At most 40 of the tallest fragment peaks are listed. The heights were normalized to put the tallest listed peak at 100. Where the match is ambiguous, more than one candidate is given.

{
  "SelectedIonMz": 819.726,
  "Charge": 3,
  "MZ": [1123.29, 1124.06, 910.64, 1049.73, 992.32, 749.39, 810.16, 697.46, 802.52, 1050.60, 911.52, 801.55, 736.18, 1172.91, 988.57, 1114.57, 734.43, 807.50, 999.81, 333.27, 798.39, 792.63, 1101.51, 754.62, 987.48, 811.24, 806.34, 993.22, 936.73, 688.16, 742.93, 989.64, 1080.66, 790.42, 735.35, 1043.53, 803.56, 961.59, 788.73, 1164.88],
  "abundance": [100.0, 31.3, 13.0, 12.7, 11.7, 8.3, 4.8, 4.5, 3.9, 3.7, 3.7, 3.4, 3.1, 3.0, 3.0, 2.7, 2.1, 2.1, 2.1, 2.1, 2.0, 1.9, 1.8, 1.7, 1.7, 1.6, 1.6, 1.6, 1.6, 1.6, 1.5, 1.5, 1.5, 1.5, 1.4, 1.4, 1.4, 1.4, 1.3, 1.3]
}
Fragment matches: 333.27 y2, 736.18 y13^2, 749.39 y19^3, 910.64 y16^2, 992.32 y17^2, 1049.73 y18^2, 1123.29 y19^2, 1172.91 y20^2
Top candidate: IVFDYGEYDLSNPEAPAKDWK
Conf.: 90%
Modified residues: none | Chemical formula: C114H161N25O36 | Calculated monoisotopic mass: 2456.1536 Da | Cleavages seen: 7 of 20 | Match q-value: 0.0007 | Residues the ladder does not order: G6-Y8, D9-D19, W20-K21

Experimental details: Species in the dataset: Bathymodiolus thermophilus and Bathymodiolus azoricus. Proteolysis was carried out with trypsin. Fragment m/z values are accurate only to about 0.5.